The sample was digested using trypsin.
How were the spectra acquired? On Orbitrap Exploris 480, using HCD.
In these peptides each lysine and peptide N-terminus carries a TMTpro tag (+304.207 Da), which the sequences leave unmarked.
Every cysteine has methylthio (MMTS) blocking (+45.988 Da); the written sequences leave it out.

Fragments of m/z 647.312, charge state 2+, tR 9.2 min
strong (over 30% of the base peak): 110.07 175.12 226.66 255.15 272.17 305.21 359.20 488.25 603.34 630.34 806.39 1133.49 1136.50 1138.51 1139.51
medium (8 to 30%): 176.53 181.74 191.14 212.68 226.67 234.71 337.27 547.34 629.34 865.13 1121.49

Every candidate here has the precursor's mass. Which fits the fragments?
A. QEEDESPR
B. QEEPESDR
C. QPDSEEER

Pick A, QEEDESPR. b and y ions that find a matching peak: 5 for A, 1 for B and 1 for C.

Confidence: confident, 99%
Peak assignments: y4 at 488.25, y1 at 175.12, y2-NH3 at 255.15, y3 at 359.20, b4 at 806.39, intact tag at 305.21, y2 at 272.17